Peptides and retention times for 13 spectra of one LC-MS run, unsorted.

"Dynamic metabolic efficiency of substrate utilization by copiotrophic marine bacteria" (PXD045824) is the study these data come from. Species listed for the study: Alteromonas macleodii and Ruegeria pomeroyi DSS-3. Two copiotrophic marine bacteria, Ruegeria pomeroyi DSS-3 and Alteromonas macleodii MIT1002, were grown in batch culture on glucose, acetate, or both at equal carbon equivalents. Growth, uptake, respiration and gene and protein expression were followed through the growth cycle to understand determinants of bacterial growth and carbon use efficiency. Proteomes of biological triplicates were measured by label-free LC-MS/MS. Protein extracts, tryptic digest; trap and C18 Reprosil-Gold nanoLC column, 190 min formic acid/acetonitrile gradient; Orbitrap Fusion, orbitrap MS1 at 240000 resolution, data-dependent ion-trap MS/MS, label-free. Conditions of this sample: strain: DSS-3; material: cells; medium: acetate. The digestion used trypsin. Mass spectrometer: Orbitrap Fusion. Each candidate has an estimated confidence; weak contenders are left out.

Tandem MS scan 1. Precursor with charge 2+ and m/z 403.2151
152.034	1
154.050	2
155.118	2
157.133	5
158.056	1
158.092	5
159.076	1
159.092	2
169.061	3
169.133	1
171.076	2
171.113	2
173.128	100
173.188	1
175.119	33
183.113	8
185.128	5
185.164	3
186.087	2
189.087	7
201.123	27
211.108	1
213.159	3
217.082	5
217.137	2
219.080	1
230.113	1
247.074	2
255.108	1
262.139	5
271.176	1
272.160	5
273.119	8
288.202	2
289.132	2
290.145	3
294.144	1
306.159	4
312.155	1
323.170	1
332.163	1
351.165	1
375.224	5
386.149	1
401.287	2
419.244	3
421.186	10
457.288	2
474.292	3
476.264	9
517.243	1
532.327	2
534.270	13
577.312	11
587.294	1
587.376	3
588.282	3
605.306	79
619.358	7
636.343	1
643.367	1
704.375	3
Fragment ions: a2 173.128 | y5 605.306 | y1 175.119 | b2 201.123 | y4 534.270 | y3 421.186 | y2-NH3 273.119 | b2-H2O 183.113 | int(AL) 185.128 | int(AL-CO) 157.133 | b3 272.160 | y1-NH3 158.092 | y6 704.375 | y2 290.145 | y5-NH3 588.282 | int(MD) 247.074 | int(VA) 171.113 | int(MD-CO) 219.080 | y4-NH3 517.243 | y5-H2O 587.294
ID: TVALMDR
Chance of being right: 99%
Retention time: 51.9 min

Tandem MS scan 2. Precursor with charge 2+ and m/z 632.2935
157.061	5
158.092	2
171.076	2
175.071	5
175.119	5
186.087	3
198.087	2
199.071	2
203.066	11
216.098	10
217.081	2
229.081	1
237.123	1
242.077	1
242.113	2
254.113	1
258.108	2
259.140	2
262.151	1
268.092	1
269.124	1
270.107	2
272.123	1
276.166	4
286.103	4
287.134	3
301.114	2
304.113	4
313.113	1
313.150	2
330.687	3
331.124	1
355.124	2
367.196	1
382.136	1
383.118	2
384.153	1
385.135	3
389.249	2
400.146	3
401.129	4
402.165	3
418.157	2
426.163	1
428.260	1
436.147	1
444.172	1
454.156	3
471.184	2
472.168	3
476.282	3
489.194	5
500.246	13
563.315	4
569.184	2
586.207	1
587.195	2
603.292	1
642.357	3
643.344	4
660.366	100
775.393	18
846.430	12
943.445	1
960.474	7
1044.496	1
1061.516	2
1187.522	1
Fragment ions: y6 660.366 | y7 775.393 | y8 846.430 | b2 203.066 | int(TN) 216.098 | y9 960.474 | b5 489.194 | y1 175.119 | a2 175.071 | b3 304.113 | y2 276.166 | y5 563.315 | b3-H2O 286.103 | b4-NH3 401.129 | y6-NH3 643.344 | y6-H2O 642.357 | int(NA) 186.087 | b4-H2O 400.146 | b5-NH3 472.168 | int(TNA) 287.134 | y6^2+ 330.687 | y4 476.282 | y10 1061.516 | int(TN-H2O) 198.087 | b5-H2O 471.184 | int(DT) 217.081 | b4 418.157 | y1-NH3 158.092 | int(DT-H2O) 199.071 | int(NAD) 301.114 | b6-NH3 587.195 | y3 389.249 | y2-NH3 259.140 | y9-NH3 943.445 | int(DTN-H2O) 313.113 | int(TNA-H2O) 269.124 | y10-NH3 1044.496 | int(PSS-H2O) 254.113 | b6-H2O 586.207 | int(PSS) 272.123 | int(DTN) 331.124
ID: SDTNADPSSITR
Chance of being right: 99%
Retention time: 41.8 min

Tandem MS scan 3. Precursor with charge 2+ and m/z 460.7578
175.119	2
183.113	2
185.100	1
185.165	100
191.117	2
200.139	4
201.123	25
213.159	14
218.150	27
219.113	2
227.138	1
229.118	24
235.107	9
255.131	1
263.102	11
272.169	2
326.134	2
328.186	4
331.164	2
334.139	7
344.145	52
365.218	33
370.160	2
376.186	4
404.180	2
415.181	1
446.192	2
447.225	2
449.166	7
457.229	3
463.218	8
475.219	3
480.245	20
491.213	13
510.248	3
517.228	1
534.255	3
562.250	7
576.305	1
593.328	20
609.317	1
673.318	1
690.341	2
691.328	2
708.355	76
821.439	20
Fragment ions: a2 185.165 | y6 708.355 | int(DID) 344.145 | y3 365.218 | y2 218.150 | y2-NH3 201.123 | int(ID) 229.118 | y5 593.328 | y7 821.439 | y4 480.245 | b2 213.159 | int(DIDF) 491.213 | int(DF) 263.102 | int(DF-CO) 235.107 | y4-NH3 463.218 | int(DFA) 334.139 | int(IDF) 376.186 | y2-H2O 200.139 | b3 328.186 | int(IDID) 457.229 | int(FA) 219.113 | int(IDFA) 447.225 | y6-NH3 691.328 | y6-H2O 690.341 | int(FA-CO) 191.117 | y5-NH3 576.305
ID: VIDIDFAK
Chance of being right: 99%
Retention time: 84.0 min

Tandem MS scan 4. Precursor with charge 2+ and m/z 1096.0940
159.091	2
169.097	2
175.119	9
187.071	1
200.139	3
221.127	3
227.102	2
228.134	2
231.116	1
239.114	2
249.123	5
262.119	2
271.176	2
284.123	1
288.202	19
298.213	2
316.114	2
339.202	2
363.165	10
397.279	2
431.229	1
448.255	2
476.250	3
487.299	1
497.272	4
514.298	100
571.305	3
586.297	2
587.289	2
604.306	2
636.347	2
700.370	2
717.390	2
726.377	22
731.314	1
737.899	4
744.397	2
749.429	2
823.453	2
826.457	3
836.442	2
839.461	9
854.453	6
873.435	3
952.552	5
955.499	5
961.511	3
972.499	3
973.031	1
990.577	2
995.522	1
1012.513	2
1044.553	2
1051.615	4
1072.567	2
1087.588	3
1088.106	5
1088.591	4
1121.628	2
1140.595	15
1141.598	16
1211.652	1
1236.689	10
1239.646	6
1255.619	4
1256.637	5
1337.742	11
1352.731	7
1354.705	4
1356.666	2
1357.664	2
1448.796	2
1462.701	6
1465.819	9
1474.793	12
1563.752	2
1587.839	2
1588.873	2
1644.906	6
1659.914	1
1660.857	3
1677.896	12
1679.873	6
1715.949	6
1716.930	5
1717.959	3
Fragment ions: y4 514.298 | y6 726.377 | y2 288.202 | b16 1677.896 | y13 1474.793 | y12 1337.742 | b3 363.165 | y11 1236.689 | y1 175.119 | b14 1465.819 | y7 839.461 | b13 1352.731 | b8 854.453 | y16 1715.949 | y15 1644.906 | b12 1239.646 | b9 955.499 | y8 952.552 | b2 249.123 | y4-NH3 497.272 | y9 1051.615 | y13^2+ 737.899 | a2 221.127 | parent-NH3^2+ 1087.588 | a8 826.457 | int(NI-CO) 200.139 | b4 476.250 | b16-NH3 1660.857 | int(HT) 239.114 | b14-NH3 1448.796 | b6 604.306 | y2-NH3 271.176 | a4 448.255 | b7 717.390 | b6-H2O 586.297 | int(PE) 227.102 | b10 1012.513 | b7-NH3 700.370 | int(FN) 262.119 | b8-H2O 836.442 | int(NI) 228.134 | a12 1211.652
ID: TFNIAGLHTGQVIIPDPELR
Chance of being right: 99%
Another precursor seems to contribute: WTEGEPSPLQTEDGGIMVVDPAVEQEQIAR, 3+, precursor 1094.53. Ions: y4 487.299 | y6 744.397 | y7 873.435 | y10 1140.595 | y11 1255.619
Retention time: 111.8 min

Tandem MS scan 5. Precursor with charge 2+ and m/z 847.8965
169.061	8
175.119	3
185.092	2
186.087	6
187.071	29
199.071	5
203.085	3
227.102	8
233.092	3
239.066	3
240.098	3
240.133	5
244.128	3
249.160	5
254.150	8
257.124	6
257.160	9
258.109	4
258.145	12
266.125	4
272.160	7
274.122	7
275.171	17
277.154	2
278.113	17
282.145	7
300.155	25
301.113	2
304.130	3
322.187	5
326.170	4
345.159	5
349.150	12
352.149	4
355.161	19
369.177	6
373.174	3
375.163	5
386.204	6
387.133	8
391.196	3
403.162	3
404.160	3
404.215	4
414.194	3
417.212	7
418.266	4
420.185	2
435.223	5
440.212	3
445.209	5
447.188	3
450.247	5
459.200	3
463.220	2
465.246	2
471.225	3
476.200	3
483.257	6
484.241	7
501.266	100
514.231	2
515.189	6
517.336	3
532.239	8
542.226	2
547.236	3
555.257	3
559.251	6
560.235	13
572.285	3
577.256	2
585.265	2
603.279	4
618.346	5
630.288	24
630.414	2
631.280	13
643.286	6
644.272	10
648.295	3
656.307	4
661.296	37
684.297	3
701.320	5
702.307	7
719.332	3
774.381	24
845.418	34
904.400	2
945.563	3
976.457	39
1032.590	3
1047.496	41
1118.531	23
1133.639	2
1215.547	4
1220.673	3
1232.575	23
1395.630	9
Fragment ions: y4 501.266 | y9 1047.496 | y8 976.457 | y5 661.296 | y7 845.418 | b2 187.071 | b3 300.155 | y6 774.381 | b6-H2O 630.288 | y11 1232.575 | y10 1118.531 | int(PEQ) 355.161 | int(YN) 278.113 | y2 275.171 | b5-NH3 560.235 | int(YNA) 349.150 | y2-NH3 258.145 | y5-NH3 644.272 | y2-H2O 257.160 | y12 1395.630 | int(PE) 227.102 | b2-H2O 169.061 | int(C[+57.0215]PE) 387.133 | b3-H2O 282.145 | y4-NH3 484.241 | b7-NH3 702.307 | a3 272.160 | int(LC[+57.0215]) 274.122 | int(NA) 186.087 | y5-H2O 643.286 | int(C[+57.0215]PEQ) 515.189 | y4-H2O 483.257 | b5-H2O 559.251 | y3-H2O 386.204 | int(NAA) 257.124 | b4-H2O 445.209 | int(ALC[+57.0215]) 345.159 | b7-H2O 701.320 | int(LY-CO) 249.160 | a4 435.223 | y3 404.215 | y11-NH3 1215.547 | int(EQ) 258.109 | int(EQ-H2O) 240.098 | b7 719.332 | b6 648.295 | int(AM) 203.085 | int(MALC[+57.0215]) 476.200 | int(LYN) 391.196 | int(YNAA) 420.185 | b5 577.256 | b4 463.220 | int(LY) 277.154
ID: EGLYNAAMALC[+57.0215]PEQK
Chance of being right: 99%
Retention time: 94.5 min

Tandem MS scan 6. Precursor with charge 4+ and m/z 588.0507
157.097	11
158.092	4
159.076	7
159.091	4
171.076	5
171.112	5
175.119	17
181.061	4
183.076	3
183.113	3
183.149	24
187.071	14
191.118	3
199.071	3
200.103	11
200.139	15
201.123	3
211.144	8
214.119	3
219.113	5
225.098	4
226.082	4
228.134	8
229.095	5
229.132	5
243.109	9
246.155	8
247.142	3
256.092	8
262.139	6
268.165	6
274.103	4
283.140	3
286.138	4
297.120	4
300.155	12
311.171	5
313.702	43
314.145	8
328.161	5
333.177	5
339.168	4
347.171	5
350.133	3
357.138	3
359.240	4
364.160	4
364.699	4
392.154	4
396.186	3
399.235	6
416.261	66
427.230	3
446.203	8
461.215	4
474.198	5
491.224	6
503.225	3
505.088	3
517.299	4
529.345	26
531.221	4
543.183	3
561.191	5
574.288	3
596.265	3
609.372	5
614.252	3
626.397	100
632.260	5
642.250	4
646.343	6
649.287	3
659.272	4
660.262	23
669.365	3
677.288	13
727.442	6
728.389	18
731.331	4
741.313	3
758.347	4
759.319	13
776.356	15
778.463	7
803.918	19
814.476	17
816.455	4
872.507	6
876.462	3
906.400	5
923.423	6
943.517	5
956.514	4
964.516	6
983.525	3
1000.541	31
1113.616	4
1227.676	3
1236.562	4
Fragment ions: y6 626.397 | y4 416.261 | y6^2+ 313.702 | y10 1000.541 | y5 529.345 | int(PI-CO) 183.149 | b7-NH3 660.262 | y1 175.119 | y8 814.476 | b8 776.356 | int(NI-CO) 200.139 | int(GE) 187.071 | b7 677.288 | int(IGE) 300.155 | b2 157.097 | int(AQ) 200.103 | int(QN) 243.109 | int(GES-H2O) 256.092 | int(PI) 211.144 | int(AQN) 314.145 | int(NI) 228.134 | y2 246.155 | int(GE-CO) 159.076 | b5 491.224 | y4-NH3 399.235 | b9 923.423 | y7 727.442 | int(PIG) 268.165 | int(IG) 171.112 | y9 943.517 | b9-NH3 906.400 | b4 328.161 | int(GGN) 229.095 | y2-NH3 229.132 | int(FA) 219.113 | int(FAQ) 347.171 | b5-NH3 474.198 | y6-NH3 609.372 | y3 359.240 | int(GGNY) 392.154 | b7-H2O 659.272 | int(FAQN) 461.215 | int(GES) 274.103 | b12 1236.562 | y11 1113.616 | b6-NH3 531.221 | int(GEV) 286.138 | y1-NH3 158.092 | b8-H2O 758.347 | y12 1227.676 | int(FA-CO) 191.118 | int(VF) 247.142 | int(AQNI) 427.230 | int(YGE) 350.133 | b3 214.119 | y13-H2O^2+ 669.365
ID: VGGNYGEVFAQNIGESTPIGLAR
Chance of being right: 99%
Another precursor seems to contribute: GVGSEADFKLIEALADK, 3+, precursor 588.31. Ions: y2 262.139 | y3 333.177 | y5 517.299 | y6 646.343 | y8 872.507
Retention time: 112.3 min

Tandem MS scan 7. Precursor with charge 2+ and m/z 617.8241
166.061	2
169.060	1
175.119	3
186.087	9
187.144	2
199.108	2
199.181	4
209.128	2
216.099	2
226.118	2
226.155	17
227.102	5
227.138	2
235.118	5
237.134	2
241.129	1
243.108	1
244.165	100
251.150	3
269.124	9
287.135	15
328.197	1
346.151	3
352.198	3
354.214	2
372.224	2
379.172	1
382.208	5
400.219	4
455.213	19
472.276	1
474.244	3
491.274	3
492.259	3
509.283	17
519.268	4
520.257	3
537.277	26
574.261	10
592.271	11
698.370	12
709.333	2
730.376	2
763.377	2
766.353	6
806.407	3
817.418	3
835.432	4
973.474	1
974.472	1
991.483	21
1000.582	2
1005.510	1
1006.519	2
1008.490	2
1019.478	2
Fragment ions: y2 244.165 | b5 537.277 | b9 991.483 | int(PELD) 455.213 | y2-H2O 226.155 | a5 509.283 | b3 287.135 | y6 698.370 | b3-H2O 269.124 | b2 186.087 | b4-H2O 382.208 | int(HP) 235.118 | int(PE) 227.102 | b5-H2O 519.268 | b4 400.219 | y7 835.432 | y7-H2O 817.418 | int(TLH) 352.198 | int(LH) 251.150 | b7 763.377 | a4 372.224 | int(PE-CO) 199.108 | y2-NH3 227.138 | int(NT) 216.099 | b9-H2O 13C 974.472 | b2-NH3 169.060 | y4 472.276 | b9-H2O 973.474
ID: ANTLHPELDPK
Chance of being right: 99%
Retention time: 48.4 min

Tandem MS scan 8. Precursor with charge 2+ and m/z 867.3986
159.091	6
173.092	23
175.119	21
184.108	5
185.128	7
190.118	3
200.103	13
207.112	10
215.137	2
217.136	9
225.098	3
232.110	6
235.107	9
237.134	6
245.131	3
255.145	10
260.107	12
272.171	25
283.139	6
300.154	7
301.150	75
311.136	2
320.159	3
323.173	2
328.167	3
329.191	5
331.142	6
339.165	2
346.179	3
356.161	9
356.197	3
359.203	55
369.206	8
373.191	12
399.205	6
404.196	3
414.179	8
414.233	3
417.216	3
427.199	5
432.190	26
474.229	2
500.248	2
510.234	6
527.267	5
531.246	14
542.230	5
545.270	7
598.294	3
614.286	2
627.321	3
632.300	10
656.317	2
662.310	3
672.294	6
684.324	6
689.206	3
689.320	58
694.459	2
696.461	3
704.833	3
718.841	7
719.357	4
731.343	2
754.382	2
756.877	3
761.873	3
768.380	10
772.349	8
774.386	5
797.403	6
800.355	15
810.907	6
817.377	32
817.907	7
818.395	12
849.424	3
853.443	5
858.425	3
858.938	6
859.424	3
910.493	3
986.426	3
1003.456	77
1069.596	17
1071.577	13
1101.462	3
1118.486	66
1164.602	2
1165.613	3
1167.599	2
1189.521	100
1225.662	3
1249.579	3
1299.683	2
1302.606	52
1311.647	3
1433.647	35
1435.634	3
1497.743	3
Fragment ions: y11 1189.521 | y9 1003.456 | b3 301.150 | y10 1118.486 | y7 689.320 | y3 359.203 | y12 1302.606 | y13 1433.647 | y8 817.377 | b4 432.190 | y2 272.171 | b2 173.092 | y1 175.119 | y8-NH3 800.355 | y5 531.246 | int(AQ) 200.103 | int(QML) 373.191 | int(QM) 260.107 | y6 632.300 | y2-NH3 255.145 | int(ML-CO) 217.136 | b4-H2O 414.179 | y14-H2O^2+ 772.349 | b5 545.270 | int(LA) 185.128 | int(LAD) 300.154 | b3-H2O 283.139 | int(QM-CO) 232.110 | immonium W 159.091 | y7-NH3 672.294 | int(AQM) 331.142 | b5-H2O 527.267 | a4 404.196 | int(ML) 245.131 | y10-NH3 1101.462 | y9-NH3 986.426 | b7 731.343 | y6-H2O 614.286 | y4 474.229
ID: TAQMLADWQGTGDSPR
Chance of being right: 99%
Retention time: 82.1 min

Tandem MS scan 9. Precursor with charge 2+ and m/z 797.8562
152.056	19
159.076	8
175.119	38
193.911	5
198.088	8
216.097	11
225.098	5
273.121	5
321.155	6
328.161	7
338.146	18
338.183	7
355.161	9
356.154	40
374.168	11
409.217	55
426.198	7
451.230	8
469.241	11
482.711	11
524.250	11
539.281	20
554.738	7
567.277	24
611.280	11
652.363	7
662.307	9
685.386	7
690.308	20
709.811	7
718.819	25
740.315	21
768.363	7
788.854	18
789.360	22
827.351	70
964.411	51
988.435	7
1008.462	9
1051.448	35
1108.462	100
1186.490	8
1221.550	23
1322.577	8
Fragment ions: y10 1108.462 | y7 827.351 | y3 409.217 | y8 964.411 | b5-H2O 356.154 | y1 175.119 | y9 1051.448 | y14^2+ 718.819 | y11 1221.550 | parent-H2O^2+ 13C 789.360 | y6 740.315 | y13^2+ 690.308 | parent-H2O^2+ 788.854 | y11^2+ 611.280 | b5 374.168 | b3 216.097 | y4 524.250 | b6-H2O 469.241 | y8^2+ 482.711 | y12 1322.577 | b2 159.076 | b3-H2O 198.088 | b13 1186.490 | y10^2+ 554.738 | b9 768.363 | y14-H2O^2+ 709.811 | y2 338.183 | y2-NH3 321.155 | int(SH) 225.098 | b4 273.121
ID: SAGGTLGSHSSEDAYR
Chance of being right: 99%
Retention time: 41.9 min

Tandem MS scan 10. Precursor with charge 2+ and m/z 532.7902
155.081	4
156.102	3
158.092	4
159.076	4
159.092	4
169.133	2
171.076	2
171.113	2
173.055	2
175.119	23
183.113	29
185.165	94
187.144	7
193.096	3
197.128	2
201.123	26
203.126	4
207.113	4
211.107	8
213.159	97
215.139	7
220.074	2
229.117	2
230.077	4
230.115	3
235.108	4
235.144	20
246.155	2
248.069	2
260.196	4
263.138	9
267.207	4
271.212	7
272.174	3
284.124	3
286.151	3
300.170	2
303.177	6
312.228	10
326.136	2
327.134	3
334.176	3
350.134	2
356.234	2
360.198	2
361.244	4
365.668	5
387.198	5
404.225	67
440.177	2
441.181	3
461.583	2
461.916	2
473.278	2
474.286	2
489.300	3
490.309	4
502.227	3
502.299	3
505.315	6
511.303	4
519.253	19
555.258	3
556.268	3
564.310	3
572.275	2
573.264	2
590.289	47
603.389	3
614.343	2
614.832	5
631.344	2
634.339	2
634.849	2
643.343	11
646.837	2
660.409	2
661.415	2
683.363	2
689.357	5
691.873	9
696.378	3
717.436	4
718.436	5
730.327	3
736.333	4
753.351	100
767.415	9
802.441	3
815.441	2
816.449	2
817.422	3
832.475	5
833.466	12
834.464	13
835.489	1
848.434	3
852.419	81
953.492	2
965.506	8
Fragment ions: y7 753.351 | b2 213.159 | a2 185.165 | y8 852.419 | y4 404.225 | y6 590.289 | y1 175.119 | int(VY-CO) 235.144 | y5 519.253 | b6-H2O 643.343 | b3 312.228 | int(VY) 263.138 | y9 965.506 | y3 303.177 | y4-NH3 387.198 | int(YA) 235.108 | int(YA-CO) 207.113 | y1-NH3 158.092 | int(TG) 159.076 | y3-NH3 286.151 | int(TGA) 230.115 | y5-NH3 502.227 | int(VYA) 334.176 | y6-NH3 573.264 | int(YAD) 350.134 | y6-H2O 572.275 | y2 246.155
ID: VLVYADTGAR
Chance of being right: 99%
Retention time: 55.7 min

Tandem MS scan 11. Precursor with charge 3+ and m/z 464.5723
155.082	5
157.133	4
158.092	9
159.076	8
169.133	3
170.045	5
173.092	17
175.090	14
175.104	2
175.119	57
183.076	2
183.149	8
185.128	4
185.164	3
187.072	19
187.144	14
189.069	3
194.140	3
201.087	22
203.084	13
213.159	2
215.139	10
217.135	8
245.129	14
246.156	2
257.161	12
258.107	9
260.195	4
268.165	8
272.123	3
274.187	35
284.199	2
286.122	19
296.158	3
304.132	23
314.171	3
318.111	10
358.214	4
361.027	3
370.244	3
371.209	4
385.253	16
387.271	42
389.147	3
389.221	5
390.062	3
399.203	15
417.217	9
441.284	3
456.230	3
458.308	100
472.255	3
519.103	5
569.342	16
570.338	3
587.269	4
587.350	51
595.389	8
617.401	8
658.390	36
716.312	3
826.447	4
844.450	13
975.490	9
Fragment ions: y4 458.308 | y1 175.119 | y5 587.350 | y3 387.271 | y6 658.390 | y2 274.187 | b3 304.132 | int(EA) 201.087 | int(GE) 187.072 | b3-H2O 286.122 | int(AT) 173.092 | y5-H2O 569.342 | b4-H2O 399.203 | a2 175.090 | int(LM) 245.129 | int(TL-CO) 187.144 | y8 844.450 | b2 203.084 | y2-NH3 257.161 | int(TL) 215.139 | int(MGE) 318.111 | b4 417.217 | y9 975.490 | y1-NH3 158.092 | int(GEA) 258.107 | int(GE-CO) 159.076 | int(LM-CO) 217.135 | int(AT-H2O) 155.082 | a4 389.221 | int(AL) 185.128 | y8-H2O 826.447 | b6-H2O 587.269 | int(AL-CO) 157.133 | int(EAL) 314.171 | y4-NH3 441.284 | int(MGEA) 389.147 | b7-H2O 716.312 | int(MG) 189.069 | int(EAL-H2O) 296.158 | y3-NH3 370.244 | y3^2+ 194.140 | int(AEA) 272.123 | int(LV-CO) 185.164 | int(ALV) 284.199 | int(LV) 213.159 | int(EA-H2O) 183.076
ID: MATLMGEAEALVR
Chance of being right: 99%
Retention time: 120.2 min

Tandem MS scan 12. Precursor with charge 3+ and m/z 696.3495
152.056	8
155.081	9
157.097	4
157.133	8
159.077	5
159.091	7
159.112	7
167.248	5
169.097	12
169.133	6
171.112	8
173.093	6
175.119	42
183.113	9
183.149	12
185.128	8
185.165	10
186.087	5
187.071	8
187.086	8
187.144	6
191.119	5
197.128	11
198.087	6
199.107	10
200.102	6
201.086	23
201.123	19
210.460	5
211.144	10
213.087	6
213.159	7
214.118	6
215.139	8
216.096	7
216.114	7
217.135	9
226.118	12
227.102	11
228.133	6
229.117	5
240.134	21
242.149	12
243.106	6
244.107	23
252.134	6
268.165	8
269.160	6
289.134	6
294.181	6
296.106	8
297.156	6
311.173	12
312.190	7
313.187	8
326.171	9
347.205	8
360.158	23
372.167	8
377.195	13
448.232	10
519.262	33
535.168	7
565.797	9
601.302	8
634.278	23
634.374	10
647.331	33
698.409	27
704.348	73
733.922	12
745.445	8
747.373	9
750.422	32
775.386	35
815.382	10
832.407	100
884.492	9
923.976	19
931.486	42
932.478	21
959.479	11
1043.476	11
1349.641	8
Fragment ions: y10 832.407 | y8 704.348 | y1 175.119 | y11 931.486 | y9 775.386 | y7 647.331 | b2 244.107 | int(EA) 201.086 | y3 377.195 | int(TL-H2O) 197.128 | b10 1043.476 | int(IV-CO) 185.165 | y10-NH3 815.382 | y4 448.232 | int(AI) 185.128 | int(AI-CO) 157.133 | b3 372.167 | int(AD) 187.071 | int(TL) 215.139 | a2 216.114 | immonium W 159.091 | int(IV) 213.159 | int(TL-CO) 187.144 | int(EA-CO) 173.093 | int(VGA) 228.133 | int(GAGG) 243.106 | y2-NH3 289.134 | int(AAA) 214.118 | int(QA) 200.102 | int(GAG) 186.087 | int(AD-CO) 159.077 | int(VG) 157.097
ID: GWQADTLEAAIVGAGGAAAAMR
Chance of being right: 99%
Retention time: 129.6 min

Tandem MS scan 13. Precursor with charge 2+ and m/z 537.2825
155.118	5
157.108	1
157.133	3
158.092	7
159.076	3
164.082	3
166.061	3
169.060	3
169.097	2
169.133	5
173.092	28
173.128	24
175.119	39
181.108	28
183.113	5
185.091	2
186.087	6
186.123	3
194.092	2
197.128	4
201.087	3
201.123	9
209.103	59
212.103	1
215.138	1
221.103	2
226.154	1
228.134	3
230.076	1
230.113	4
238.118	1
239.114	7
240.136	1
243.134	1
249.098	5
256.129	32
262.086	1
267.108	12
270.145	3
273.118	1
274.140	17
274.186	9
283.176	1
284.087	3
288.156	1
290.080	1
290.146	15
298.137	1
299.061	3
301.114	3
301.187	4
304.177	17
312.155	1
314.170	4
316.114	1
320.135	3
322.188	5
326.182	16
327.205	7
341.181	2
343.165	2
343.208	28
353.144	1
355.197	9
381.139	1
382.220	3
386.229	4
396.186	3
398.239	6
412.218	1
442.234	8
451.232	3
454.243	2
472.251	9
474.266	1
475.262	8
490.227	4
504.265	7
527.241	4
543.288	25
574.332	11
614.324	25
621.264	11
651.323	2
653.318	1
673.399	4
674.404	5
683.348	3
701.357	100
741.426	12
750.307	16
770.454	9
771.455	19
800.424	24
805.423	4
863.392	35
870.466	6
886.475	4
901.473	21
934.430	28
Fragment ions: y7 701.357 | y1 175.119 | b3-H2O 256.129 | y3 343.208 | b2 173.092 | y5 543.288 | y6 614.324 | int(TV-CO) 173.128 | y8 800.424 | y9 901.473 | b3 274.140 | y3-NH3 326.182 | int(TV) 201.123 | b4-H2O 355.197 | y4 472.251 | b5-H2O 442.234 | y1-NH3 158.092 | int(TV-H2O) 183.113 | int(SAA) 230.113 | y7-H2O 683.348 | int(AE) 201.087 | int(SA) 159.076 | int(TVS-H2O) 270.145 | int(PA) 169.097 | y4-H2O 454.243 | int(SAA-H2O) 212.103 | y1-H2O 157.108 | int(TVS) 288.156 | int(AEP) 298.137
ID: TATVSAAEPAR
Chance of being right: 99%
Another precursor seems to contribute: HAIEMAEDR, 2+, precursor 536.25. Ions: b2 209.103 | y2 290.146 | b3 322.188 | b4 451.232 | y4 490.227 | y5 621.264 | y6 750.307 | y7 863.392 | y8 934.430
Retention time: 37.5 min